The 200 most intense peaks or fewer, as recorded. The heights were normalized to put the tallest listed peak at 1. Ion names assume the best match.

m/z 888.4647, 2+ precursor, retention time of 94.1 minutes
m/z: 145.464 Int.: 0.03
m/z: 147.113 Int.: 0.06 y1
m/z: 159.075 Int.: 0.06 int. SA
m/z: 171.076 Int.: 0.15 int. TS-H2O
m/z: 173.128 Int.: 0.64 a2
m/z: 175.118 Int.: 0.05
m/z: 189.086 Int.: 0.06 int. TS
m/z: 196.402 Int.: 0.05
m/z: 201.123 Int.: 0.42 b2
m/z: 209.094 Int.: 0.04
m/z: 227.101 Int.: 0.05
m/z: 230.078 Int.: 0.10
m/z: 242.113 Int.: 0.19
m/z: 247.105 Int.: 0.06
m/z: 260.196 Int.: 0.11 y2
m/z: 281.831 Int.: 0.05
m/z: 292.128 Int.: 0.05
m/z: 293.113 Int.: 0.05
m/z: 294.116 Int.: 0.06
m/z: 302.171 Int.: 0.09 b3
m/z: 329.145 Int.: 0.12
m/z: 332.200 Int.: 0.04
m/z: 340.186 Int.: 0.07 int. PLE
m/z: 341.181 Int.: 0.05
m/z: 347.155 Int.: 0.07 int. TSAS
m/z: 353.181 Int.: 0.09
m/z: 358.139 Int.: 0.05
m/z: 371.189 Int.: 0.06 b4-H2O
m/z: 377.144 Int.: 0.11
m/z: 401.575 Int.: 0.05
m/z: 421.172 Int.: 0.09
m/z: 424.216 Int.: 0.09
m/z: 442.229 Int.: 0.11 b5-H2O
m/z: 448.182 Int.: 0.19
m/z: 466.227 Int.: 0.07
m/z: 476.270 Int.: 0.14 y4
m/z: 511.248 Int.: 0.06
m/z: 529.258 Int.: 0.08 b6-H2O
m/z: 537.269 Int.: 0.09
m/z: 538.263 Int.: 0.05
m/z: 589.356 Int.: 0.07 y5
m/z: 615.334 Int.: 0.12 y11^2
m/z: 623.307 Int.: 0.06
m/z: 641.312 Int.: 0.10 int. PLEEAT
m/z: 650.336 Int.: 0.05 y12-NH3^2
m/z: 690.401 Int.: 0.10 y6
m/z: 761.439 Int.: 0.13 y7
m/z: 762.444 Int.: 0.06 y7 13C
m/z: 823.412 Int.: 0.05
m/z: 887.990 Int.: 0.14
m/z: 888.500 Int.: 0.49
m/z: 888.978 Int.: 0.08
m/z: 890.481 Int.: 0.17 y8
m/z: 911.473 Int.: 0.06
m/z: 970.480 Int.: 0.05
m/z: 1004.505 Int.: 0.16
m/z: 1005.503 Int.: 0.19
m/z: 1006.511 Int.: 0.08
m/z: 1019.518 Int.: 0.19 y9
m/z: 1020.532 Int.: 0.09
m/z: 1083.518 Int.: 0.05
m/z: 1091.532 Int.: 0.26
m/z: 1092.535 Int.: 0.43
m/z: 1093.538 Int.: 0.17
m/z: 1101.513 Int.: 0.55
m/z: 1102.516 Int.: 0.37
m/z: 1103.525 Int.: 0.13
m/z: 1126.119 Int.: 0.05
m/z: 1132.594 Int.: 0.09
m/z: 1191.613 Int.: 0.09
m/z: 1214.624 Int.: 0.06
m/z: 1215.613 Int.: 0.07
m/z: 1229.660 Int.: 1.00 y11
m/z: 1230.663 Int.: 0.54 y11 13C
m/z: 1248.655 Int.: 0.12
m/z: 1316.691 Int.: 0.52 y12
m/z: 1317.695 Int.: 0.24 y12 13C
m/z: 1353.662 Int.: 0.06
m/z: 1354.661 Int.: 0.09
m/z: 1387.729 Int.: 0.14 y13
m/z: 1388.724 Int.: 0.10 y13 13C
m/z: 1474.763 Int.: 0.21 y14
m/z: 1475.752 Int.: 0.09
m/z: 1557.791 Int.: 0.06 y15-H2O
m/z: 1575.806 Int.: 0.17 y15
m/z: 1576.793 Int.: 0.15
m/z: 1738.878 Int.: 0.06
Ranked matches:
1) TVTSASPLEEATLSELK (prob. 99%)
Elemental formula: C76H130N18O30; Matched intensity: 49%; Backbone bonds with an ion: 13 of 16; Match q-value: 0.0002; Termini: one end was not made by the enzyme; Order taken from the database: T1-V2, P7-L8, S14-E15

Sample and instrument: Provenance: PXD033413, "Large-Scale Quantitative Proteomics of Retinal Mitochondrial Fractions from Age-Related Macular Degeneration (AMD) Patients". Taxonomy: Homo sapiens. Conditions of this sample: material: retinal pigment epithelium, organelle-enriched fraction; clinical group: early AMD (Minnesota Grading System stage 2). Digestion: trypsin. Run on Orbitrap Fusion Lumos.